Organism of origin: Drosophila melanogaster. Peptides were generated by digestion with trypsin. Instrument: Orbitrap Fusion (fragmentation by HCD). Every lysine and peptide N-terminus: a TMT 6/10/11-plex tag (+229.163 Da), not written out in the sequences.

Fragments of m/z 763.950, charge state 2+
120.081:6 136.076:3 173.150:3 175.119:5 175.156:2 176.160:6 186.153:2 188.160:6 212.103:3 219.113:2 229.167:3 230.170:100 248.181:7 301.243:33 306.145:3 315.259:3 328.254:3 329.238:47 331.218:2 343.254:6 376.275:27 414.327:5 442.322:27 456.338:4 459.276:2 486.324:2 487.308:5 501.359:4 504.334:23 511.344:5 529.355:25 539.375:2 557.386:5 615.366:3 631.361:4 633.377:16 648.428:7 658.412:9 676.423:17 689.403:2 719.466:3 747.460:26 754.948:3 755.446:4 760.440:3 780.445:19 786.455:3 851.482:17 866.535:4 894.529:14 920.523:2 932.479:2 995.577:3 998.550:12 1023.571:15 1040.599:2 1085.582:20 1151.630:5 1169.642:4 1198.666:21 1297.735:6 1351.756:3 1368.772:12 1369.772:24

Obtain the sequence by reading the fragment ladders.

The precursor appears at m/z 763.950 with charge 2+; its neutral mass is 1525.885 Da.

y-ion ladder, read starting at the C-terminus, from H2O plus a proton (19.018):
y1 376.275: +357.257 = K(+229.16)
y2 504.334: +128.059 = Q
y3 633.377: +129.043 = E
y4 780.445: +147.068 = F
y5 851.482: +71.037 = A
y6 998.550: +147.068 = F
y7 1085.582: +87.032 = S
y8 1198.666: +113.084 = L/I
Gap between the last y ion and the whole peptide (MH+): 328.23 = V with the terminal +229.16

b series, read from the N-terminus, beginning at a proton (1.007):
b1 329.238: +328.231 = V with the terminal +229.16
b2 442.322: +113.084 = L/I
b3 529.355: +87.033 = S
b4 676.423: +147.068 = F
b5 747.460: +71.037 = A
b6 894.529: +147.069 = F
b7 1023.571: +129.042 = E
b8 1151.630: +128.059 = Q
(MH+ - H2O) less the final b ion: 357.25 = K(+229.16)

So the match is VLSFAFEQK, and its mass works out to 1525.891 Da. The ladders do not distinguish L from I.

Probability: 0.99
Explained peaks: Imm-F at 120.08, internal FA at 219.11, cleaved tag at 230.17, a1 at 301.24, internal SFA at 306.15, b1 at 329.24, y1 at 376.28, a2 at 414.33, b2 at 442.32, y2-H2O at 486.32, y2-NH3 at 487.31, a3 at 501.36, y2 at 504.33, b3-H2O at 511.34, b3 at 529.36, y3-H2O at 615.37, y3 at 633.38, a4 at 648.43, b4-H2O at 658.41, b4 at 676.42, a5 at 719.47, b5 at 747.46, prec-H2O++ at 754.95, prec-NH3++ at 755.45, y4 at 780.45, y5 at 851.48, a6 at 866.54, b6 at 894.53, a7 at 995.58, y6 at 998.55, b7 at 1023.57, y7 at 1085.58, b8 at 1151.63, y8 at 1198.67